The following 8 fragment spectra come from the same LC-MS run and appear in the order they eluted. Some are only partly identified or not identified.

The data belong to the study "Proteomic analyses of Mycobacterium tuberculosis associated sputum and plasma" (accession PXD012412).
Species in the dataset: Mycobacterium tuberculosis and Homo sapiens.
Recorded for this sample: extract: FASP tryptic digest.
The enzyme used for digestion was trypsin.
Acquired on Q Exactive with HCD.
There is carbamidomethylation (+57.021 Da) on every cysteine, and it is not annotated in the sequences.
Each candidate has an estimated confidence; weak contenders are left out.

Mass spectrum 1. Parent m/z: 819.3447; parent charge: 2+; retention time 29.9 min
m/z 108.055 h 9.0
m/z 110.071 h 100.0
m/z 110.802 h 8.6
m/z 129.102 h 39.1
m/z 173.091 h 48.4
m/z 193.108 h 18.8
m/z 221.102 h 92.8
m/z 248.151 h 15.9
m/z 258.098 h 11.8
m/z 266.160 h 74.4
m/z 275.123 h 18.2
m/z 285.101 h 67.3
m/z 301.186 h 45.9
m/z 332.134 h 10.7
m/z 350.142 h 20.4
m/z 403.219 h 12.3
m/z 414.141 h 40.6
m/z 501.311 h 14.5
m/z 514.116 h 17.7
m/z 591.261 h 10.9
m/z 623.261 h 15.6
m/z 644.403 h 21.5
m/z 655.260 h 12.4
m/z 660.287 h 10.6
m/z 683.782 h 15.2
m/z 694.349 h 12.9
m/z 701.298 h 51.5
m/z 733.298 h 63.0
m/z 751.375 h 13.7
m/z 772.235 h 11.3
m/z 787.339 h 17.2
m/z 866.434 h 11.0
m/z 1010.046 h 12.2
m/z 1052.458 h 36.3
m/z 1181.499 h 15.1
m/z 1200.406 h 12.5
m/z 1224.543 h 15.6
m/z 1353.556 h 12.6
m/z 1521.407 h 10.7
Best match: M[Oxidation]HEGDEGPGHHHKPG
Estimated confidence: 80%
Also possible: none of these - 20%
Fragment annotation: 110.071 (immonium H) | 173.091 (y2) | 221.102 (b2-CH4SO) | 285.101 (b2) | 301.186 (y3) | 350.142 (b3-CH4SO) | 403.219 (int(HHK)) | 414.141 (b3) | 694.349 (int(PGHHHK)) | 733.298 (b13 2+) | 787.339 (parent-CH4SO 2+) | 866.434 (y8) | 1224.543 (y12)

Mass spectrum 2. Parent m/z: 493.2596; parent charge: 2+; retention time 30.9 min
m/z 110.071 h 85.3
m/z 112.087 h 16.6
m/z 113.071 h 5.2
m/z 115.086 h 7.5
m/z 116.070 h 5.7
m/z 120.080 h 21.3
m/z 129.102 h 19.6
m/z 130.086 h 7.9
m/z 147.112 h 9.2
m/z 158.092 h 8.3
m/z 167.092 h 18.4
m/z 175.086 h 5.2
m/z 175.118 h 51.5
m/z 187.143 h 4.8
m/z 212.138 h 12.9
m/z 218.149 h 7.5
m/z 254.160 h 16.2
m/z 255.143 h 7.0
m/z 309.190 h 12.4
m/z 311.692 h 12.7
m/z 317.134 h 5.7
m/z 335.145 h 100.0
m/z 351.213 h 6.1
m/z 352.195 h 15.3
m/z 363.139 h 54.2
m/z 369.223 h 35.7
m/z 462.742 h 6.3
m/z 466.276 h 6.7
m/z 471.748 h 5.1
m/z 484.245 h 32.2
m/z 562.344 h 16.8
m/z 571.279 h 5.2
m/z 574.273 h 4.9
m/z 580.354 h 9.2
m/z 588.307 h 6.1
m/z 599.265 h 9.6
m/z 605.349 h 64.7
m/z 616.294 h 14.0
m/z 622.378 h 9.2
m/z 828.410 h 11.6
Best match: KSSSEPPPR as its M+1 isotope
Estimated confidence: 45%
Also possible: none of these - 55%
Fragment annotation: 112.087 (immonium R-NH3) | 158.092 (y1-NH3) | 175.118 (y1) | 254.160 (y2-H2O) | 255.143 (y2-NH3) | 351.213 (y3-H2O) | 352.195 (y3-NH3) | 369.223 (y3) | 466.276 (y4) | 484.245 (parent-NH3 2+) | 599.265 (b6-NH3) | 616.294 (b6)

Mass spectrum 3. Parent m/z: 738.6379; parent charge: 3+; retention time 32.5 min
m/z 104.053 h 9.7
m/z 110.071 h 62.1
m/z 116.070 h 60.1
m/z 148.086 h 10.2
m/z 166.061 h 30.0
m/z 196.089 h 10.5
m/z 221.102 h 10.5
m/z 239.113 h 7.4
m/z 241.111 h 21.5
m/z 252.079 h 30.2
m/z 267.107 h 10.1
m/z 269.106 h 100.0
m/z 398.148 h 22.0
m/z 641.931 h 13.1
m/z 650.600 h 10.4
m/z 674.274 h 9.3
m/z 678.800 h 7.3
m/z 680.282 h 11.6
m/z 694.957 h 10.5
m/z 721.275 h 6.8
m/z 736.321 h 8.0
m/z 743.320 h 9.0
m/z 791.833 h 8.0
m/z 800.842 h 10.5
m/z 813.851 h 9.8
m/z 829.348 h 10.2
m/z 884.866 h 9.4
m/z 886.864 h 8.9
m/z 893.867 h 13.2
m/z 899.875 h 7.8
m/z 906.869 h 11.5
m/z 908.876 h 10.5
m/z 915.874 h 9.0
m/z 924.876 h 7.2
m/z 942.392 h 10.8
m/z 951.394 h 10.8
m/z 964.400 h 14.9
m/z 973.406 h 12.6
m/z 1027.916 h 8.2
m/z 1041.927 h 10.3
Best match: MHEGDEGPGHHHKPGLGEGTP with a calcium ion in place of two protons (+37.947 Da); the site is not settled
Estimated confidence: 40%
Also possible: none of these - 60%
Fragment annotation: 104.053 (immonium M) | 110.071 (immonium H) | 116.070 (y1) | 239.113 (int(HE-CO)) | 241.111 (a2) | 267.107 (int(HE)) | 269.106 (b2) | 398.148 (b3) | 694.957 (y20 3+) | 813.851 (y16-H2O 2+) | 899.875 (y18-H2O 2+) | 908.876 (y18 2+) | 964.400 (y19-H2O 2+) | 973.406 (y19 2+) | 1041.927 (y20 2+)

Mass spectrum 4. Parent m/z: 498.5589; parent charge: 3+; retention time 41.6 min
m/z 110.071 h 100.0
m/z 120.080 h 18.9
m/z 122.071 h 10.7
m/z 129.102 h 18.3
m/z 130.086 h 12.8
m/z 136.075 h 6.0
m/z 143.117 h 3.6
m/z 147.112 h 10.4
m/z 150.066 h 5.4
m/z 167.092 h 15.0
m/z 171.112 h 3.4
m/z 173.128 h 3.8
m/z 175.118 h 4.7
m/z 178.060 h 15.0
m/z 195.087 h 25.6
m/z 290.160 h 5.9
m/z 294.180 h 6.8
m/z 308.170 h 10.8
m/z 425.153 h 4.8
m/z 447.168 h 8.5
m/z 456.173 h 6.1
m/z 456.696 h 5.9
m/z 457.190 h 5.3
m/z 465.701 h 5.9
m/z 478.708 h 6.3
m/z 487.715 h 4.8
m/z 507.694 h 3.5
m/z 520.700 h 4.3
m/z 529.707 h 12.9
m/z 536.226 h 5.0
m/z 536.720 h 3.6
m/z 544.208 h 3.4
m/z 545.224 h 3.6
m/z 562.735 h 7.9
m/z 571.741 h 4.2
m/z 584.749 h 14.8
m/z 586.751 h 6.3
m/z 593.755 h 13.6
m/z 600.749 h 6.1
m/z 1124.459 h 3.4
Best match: LGHPDTLNQGEFK and a calcium ion in place of two protons (+37.947 Da), position not fixed by the fragments
Estimated confidence: 90%
Fragment annotation: 110.071 (immonium H) | 120.080 (immonium F) | 129.102 (y1-H2O) | 130.086 (y1-NH3) | 143.117 (a2) | 147.112 (y1) | 167.092 (int(GH-CO)) | 171.112 (b2) | 195.087 (int(GH)) | 290.160 (b3-H2O) | 294.180 (y2) | 308.170 (b3) | 536.226 (b10 2+) | 536.720 (y9-NH3 2+) | 545.224 (y9 2+) | 584.749 (y10-H2O 2+) | 593.755 (y10 2+) | 600.749 (b11 2+)

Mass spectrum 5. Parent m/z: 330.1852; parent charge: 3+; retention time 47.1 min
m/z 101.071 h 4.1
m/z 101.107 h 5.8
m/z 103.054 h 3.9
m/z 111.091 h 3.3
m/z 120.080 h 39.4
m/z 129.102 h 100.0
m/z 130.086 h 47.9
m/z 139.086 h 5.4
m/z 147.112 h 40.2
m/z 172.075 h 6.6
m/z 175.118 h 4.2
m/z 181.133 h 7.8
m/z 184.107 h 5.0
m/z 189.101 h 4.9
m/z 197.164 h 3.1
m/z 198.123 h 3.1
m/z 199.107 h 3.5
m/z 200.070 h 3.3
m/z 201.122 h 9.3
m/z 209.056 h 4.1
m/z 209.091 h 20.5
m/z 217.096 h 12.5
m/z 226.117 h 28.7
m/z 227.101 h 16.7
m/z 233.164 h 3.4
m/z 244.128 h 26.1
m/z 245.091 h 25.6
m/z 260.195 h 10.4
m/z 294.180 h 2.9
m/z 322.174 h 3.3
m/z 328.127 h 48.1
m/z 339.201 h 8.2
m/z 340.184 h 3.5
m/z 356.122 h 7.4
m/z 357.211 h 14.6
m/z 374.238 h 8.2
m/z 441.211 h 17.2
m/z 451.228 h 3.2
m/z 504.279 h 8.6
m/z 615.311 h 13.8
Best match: KDLQN[Ammonia-loss]FLK
Estimated confidence: 55%
Also possible: KDLQ[Ammonia-loss]NFLK - 15%; none of these - 30%
Fragment annotation for the first candidate: 101.071 (immonium Q) | 101.107 (a1) | 120.080 (immonium F) | 129.102 (y1-H2O) | 130.086 (y1-NH3) | 147.112 (y1) | 217.096 (int(N[Ammonia-loss]F-CO)) | 226.117 (b2-H2O) | 227.101 (b2-NH3) | 244.128 (b2) | 245.091 (int(N[Ammonia-loss]F)) | 260.195 (y2) | 339.201 (b3-H2O) | 340.184 (b3-NH3) | 357.211 (b3) | 504.279 (y4) | 615.311 (y5-NH3)

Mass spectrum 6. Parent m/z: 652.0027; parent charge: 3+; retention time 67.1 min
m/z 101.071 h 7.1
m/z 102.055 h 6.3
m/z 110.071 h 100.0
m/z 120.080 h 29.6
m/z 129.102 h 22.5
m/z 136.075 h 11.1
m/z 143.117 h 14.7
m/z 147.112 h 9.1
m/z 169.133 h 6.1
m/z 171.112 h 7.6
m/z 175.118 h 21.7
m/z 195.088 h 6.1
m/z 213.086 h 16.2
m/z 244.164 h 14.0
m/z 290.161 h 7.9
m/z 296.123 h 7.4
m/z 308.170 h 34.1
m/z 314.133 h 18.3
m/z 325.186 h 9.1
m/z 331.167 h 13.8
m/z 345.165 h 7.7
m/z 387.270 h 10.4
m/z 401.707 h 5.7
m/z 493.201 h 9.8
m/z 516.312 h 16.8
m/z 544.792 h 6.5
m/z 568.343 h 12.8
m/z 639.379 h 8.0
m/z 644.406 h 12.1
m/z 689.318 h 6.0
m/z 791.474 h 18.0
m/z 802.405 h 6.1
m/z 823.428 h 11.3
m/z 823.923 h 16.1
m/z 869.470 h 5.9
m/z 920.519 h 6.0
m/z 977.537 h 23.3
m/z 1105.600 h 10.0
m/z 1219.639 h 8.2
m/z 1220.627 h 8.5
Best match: LGHPDTLN[Deamidated]QGEFKELVR
Estimated confidence: 80%
Also possible: none of these - 20%
Fragment annotation: 101.071 (immonium Q) | 102.055 (immonium E) | 110.071 (immonium H) | 120.080 (immonium F) | 143.117 (a2) | 171.112 (b2) | 175.118 (y1) | 195.088 (int(GH)) | 213.086 (int(PD)) | 290.161 (b3-H2O) | 296.123 (int(PDT-H2O)) | 308.170 (b3) | 314.133 (int(PDT)) | 387.270 (y3) | 516.312 (y4) | 544.792 (y9-NH3 2+) | 644.406 (y5) | 791.474 (y6) | 823.923 (y14 2+) | 920.519 (y7) | 977.537 (y8) | 1105.600 (y9) | 1220.627 (y10)

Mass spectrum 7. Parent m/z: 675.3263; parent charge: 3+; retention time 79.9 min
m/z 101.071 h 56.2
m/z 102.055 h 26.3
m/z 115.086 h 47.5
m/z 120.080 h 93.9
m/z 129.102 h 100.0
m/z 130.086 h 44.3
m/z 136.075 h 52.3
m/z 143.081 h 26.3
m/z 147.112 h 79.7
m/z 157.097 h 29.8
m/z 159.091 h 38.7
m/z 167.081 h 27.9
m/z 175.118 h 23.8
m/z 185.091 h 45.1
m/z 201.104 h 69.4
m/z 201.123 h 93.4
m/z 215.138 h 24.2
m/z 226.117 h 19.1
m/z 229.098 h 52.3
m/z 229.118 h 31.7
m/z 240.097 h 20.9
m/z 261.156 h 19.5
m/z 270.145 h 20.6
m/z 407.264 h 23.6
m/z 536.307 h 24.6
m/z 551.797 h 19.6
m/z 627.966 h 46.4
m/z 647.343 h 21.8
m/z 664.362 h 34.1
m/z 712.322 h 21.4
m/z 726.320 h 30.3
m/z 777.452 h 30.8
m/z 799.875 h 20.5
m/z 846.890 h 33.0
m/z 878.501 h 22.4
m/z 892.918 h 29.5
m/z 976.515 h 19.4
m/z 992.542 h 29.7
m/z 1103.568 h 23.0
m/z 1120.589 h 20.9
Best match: AAPSVTLFPPSSEELQANK plus a potassium ion in place of a proton (+37.956 Da), site not determined
Estimated confidence: 40%
Also possible: none of these - 60%
Fragment annotation: 101.071 (immonium Q) | 102.055 (immonium E) | 115.086 (a2) | 120.080 (immonium F) | 129.102 (y1-H2O) | 130.086 (y1-NH3) | 143.081 (b2) | 147.112 (y1) | 261.156 (y2) | 627.966 (y17 3+) | 799.875 (y14 2+) | 892.918 (y16 2+)

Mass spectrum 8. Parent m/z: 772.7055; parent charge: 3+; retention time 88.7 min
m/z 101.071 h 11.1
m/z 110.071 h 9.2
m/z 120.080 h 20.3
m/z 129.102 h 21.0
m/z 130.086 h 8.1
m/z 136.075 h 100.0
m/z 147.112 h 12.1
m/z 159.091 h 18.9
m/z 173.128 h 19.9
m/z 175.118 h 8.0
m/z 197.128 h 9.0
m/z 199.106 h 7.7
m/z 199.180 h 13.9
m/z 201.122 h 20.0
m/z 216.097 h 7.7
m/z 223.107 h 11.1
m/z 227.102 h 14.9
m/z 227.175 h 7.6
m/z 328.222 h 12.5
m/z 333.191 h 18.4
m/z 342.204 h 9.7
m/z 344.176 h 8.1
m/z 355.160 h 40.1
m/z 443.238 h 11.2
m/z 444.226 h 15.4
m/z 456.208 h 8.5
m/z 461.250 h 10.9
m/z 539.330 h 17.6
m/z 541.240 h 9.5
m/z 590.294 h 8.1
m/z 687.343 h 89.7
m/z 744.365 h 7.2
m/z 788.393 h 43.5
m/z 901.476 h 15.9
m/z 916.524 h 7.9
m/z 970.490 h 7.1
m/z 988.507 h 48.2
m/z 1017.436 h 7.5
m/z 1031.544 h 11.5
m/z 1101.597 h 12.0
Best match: QSNN[Deamidated]KYAASSYLSLTPEQWK
Estimated confidence: 45%
Also possible: QSN[Deamidated]NKYAASSYLSLTPEQWK - 40%; none of these - 15%
Fragment annotation for the first candidate: 101.071 (a1) | 129.102 (y1-H2O) | 130.086 (y1-NH3) | 136.075 (immonium Y) | 147.112 (y1) | 159.091 (immonium W) | 173.128 (int(LS-CO)) | 199.106 (int(TP)) | 201.122 (int(LS)) | 216.097 (b2) | 227.102 (int(PE)) | 333.191 (y2) | 344.176 (y5 2+) | 355.160 (int(PEQ)) | 443.238 (y3-H2O) | 444.226 (y3-NH3) | 456.208 (int(TPEQ)) | 461.250 (y3) | 541.240 (int(PEQW)) | 590.294 (y4) | 687.343 (y5) | 788.393 (y6) | 901.476 (y7) | 970.490 (y8-H2O) | 988.507 (y8) | 1101.597 (y9)